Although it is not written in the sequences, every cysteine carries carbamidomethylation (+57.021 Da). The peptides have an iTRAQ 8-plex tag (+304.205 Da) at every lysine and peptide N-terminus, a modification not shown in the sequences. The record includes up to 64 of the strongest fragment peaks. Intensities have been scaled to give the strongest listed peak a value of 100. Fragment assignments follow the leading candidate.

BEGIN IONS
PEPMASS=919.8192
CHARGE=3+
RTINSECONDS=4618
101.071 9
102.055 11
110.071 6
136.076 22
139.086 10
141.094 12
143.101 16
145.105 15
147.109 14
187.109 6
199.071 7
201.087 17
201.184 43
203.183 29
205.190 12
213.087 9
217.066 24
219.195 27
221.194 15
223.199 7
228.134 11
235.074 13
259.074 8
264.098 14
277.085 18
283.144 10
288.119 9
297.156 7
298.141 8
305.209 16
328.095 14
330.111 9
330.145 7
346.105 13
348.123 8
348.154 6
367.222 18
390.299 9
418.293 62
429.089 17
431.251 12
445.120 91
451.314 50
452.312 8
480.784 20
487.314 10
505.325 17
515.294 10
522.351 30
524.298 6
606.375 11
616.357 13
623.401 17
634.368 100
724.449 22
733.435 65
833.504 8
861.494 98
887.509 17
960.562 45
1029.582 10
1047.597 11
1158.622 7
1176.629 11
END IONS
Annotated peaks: {"imm(Q)": 101.071, "imm(E)": 102.055, "imm(Y)": 136.076, "internal VS": 187.109, "internal EA": 201.087, "internal M[Oxidation]S-H2O": 217.066, "internal VQ": 228.134, "internal M[Oxidation]S": 235.074, "internal EM[Oxidation]-H2O": 259.074, "internal EM[Oxidation]": 277.085, "internal SEA": 288.119, "tag ion": 305.209, "internal AEM[Oxidation]-H2O": 330.111, "internal M[Oxidation]SL-H2O": 330.145, "internal AEM[Oxidation]": 348.123, "internal M[Oxidation]SL": 348.154, "a(1)": 390.299, "b(1)": 418.293, "y(1)": 451.314, "y(1)+i": 452.312, "b(2)-H2O": 487.314, "b(2)": 505.325, "y(2)": 522.351, "a(3)": 606.375, "b(3)-H2O": 616.357, "y(3)": 623.401, "b(3)": 634.368, "y(4)": 724.449, "b(4)": 733.435, "a(5)": 833.504, "b(5)": 861.494, "y(5)": 887.509, "b(6)": 960.562, "b(7)-H2O": 1029.582, "b(7)": 1047.597, "b(8)-H2O": 1158.622, "b(8)": 1176.629}
Interpretation: LSEVQVSEAEM[Oxidation]SLFYTTAK
Assignment confidence: 0.99
Formula: C108[13C]14H197N27[15N]2O40S
Monoisotopic mass: 2756.4404 Da
Precursor mass error: -1.7 ppm
Bond coverage: 13 of 18

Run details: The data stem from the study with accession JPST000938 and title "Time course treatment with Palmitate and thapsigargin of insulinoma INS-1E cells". In terms of species, the sample is from Rattus rattus. Experimental condition: material: INS-1E insulinoma cells; strain: INS-1E. Peptides were generated by digestion with trypsin. Fragment spectra were generated by HCD and measured on LTQ Orbitrap Velos.